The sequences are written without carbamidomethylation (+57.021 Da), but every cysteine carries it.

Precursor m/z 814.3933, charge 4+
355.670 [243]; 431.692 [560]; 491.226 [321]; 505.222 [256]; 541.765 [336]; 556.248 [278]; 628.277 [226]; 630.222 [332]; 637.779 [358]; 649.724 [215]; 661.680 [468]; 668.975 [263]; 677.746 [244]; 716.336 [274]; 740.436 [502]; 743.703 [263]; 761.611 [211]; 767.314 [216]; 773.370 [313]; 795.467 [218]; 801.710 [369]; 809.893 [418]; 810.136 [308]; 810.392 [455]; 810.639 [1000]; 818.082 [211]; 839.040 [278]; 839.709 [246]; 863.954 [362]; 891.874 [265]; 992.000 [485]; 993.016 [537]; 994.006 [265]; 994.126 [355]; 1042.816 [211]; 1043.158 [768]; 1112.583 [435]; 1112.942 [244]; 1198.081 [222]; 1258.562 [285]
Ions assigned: {"y(6)": 740.44, "y(15)++": 863.95, "y(27)+++": 1042.82, "b(7)++": 431.69, "b(8)++": 505.22, "b(22)+++": 839.04, "b(10)-H2O++": 628.28, "precursor-H2O++++": 809.89, "precursor-NH3++++": 810.14, "precursor-NH3++++ isotope": 810.39, "precursor-NH3++++ 2nd isotope": 810.64}
Putative IDs:
1. KFTSTCHFTYPASHDLHLAQGDPNQLLR: 0.60
2. something else: 0.40

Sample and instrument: Sample details: organism: Macaca fascicularis; material: sperm. Proteins were proteolysed with trypsin. What were the spectra measured on? timsTOF Pro.